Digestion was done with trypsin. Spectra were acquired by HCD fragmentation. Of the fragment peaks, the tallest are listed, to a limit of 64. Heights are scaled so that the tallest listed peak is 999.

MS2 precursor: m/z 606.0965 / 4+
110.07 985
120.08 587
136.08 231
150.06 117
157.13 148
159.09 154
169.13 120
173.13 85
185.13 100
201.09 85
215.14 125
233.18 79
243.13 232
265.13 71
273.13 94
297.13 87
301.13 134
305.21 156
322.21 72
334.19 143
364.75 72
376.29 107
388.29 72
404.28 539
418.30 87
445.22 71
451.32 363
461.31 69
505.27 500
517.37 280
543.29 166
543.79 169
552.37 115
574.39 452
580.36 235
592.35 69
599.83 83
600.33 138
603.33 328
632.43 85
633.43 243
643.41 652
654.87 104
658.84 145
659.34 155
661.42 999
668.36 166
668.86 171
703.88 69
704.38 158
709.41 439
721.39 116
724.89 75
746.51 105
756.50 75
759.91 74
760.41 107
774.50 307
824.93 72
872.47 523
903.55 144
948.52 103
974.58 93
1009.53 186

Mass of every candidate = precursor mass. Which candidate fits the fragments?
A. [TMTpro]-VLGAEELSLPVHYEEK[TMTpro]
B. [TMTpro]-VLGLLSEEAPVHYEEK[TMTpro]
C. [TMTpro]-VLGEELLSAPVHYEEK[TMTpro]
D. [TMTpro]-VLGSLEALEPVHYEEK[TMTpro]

Answer: D
In terms of matched b and y ions, the counts are 10 for A, 10 for B, 10 for C and 15 for D.

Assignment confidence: 0.99
What each peak is: y1 = 451.32, y2 = 580.36, y3 = 709.41, y4 = 872.47, y5 = 1009.53, y5^2 = 505.27, y7^2 = 603.33, y10^2 = 759.91, b1 = 404.28, b2 = 517.37, b3 = 574.39, b4 = 661.42, b5 = 774.50, b6 = 903.55, b7 = 974.58, y8-H2O^2 = 658.84, b4-H2O = 643.41, b5-H2O = 756.50, a1 = 376.29, a4 = 633.43, a5 = 746.51, internal AL-CO = 157.13, internal AL = 185.13, internal EA = 201.09, internal LE-CO = 215.14, internal LE = 243.13, internal HY-CO = 273.13, internal HY = 301.13, internal PVH = 334.19, immonium H = 110.07, immonium Y = 136.08, whole tag = 305.21, y8-H2O^2 isotope = 659.34, y10^2 isotope = 760.41